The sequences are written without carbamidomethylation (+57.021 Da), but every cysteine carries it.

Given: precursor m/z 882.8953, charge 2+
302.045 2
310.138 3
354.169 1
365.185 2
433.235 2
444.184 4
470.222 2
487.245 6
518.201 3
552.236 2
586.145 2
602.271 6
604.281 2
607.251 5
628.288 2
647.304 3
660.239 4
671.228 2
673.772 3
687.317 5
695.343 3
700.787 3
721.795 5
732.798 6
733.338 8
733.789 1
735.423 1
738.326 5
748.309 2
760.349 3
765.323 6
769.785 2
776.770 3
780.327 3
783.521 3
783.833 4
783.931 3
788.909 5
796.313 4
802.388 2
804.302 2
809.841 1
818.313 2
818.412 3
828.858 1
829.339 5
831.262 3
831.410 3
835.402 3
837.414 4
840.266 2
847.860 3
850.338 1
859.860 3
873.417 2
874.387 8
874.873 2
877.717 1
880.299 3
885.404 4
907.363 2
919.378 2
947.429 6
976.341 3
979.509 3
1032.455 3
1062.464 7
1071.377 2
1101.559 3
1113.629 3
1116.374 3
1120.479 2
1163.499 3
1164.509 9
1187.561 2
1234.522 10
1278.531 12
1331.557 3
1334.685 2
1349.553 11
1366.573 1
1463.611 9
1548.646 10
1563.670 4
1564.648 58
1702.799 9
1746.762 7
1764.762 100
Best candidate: SITNADTDDVDEGGEVK [probable, 90%]
Formula: C70H113N19O34
Theoretical neutral mass: 1763.7697 Da
Error: +3.6 ppm
Matched intensity: 51%
Organism: Periconia digitata
Order taken from the database: S1-I2, D9-V10, D11-K17
Fragment assignments:
- 470.222: b5-NH3
- 487.245: b5
- 602.271: b6
- 733.338: y7
- 874.387: prec-NH3 2+
- 947.429: y9
- 1032.455: b10
- 1062.464: y10
- 1163.499: y11
- 1278.531: y12
- 1331.557: y13-H2O
- 1349.553: y13
- 1463.611: y14
- 1564.648: y15
- 1764.762: prec

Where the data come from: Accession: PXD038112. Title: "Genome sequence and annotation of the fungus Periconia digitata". The sample was sourced from Periconia digitata. Mycelium ground in liquid nitrogen, sequential Tris/NaCl/urea/guanidine extraction, reduction, alkylation, trypsin digestion, C18 cleanup; nanoUHPLC timsTOF Pro PASEF DDA, Aurora C18 column, 57 min gradient. The enzyme used for digestion was trypsin. Instrument of acquisition: timsTOF Pro.